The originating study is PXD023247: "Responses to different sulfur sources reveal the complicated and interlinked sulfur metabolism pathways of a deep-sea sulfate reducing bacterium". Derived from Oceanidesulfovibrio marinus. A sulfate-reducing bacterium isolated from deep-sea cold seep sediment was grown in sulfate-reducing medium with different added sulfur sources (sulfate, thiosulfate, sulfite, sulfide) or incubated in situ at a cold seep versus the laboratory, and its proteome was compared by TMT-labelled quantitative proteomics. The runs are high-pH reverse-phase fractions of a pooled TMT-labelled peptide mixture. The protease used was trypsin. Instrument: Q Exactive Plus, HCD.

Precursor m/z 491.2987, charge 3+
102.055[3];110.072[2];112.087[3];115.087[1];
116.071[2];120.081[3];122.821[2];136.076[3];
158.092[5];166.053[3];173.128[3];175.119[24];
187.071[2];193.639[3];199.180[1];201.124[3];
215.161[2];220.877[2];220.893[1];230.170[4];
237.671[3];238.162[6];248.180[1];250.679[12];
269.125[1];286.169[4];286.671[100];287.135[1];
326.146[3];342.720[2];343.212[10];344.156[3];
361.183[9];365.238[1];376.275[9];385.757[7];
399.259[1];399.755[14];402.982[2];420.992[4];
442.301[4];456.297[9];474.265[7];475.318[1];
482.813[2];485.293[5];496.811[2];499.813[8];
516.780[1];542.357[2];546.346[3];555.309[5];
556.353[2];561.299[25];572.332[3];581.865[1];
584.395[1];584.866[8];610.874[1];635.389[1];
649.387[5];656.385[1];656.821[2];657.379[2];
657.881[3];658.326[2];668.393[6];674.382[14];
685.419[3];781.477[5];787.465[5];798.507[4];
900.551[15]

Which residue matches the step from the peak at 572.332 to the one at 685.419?
Subtraction gives 113.087, which matches the residue mass of leucine or isoleucine (L/I) (113.084).

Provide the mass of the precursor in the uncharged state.
That works out to 1470.874 Da: (m/z − 1.00728) × 3.

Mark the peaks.
175.119: y1; 361.183: y3; 474.265: y4; 561.299: y5; 674.382: y6; 787.465: y7; 900.551: y8; 193.639: b1²⁺; 572.332: b3; 286.671: b3²⁺; 685.419: b4; 343.212: b4²⁺; 798.507: b5; 399.755: b5²⁺; 456.297: b6²⁺; 499.813: b7²⁺; 556.353: b8²⁺; 584.866: b9²⁺; 649.387: b10²⁺; 158.092: y1-NH3; 287.135: y2-NH3; 344.156: y3-NH3; 555.309: b3-NH3; 668.393: b4-NH3; 781.477: b5-NH3; 485.293: precursor-H2O³⁺; 173.128: int(LS-CO); 187.071: int(AD); 201.124: int(LS); 102.055: immonium E; 112.087: immonium R-NH3; 230.170: intact tag

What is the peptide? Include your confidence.
(tmt)-RADLLLSLGER (firm, 99%)

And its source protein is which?
Aminopeptidase (DQK91_10095, A0A6P1ZL25), residues 211 to 221.

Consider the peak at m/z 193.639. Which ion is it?
The ion observed at m/z 193.639 is b1²⁺. It represents the first residue (R), charge 2+.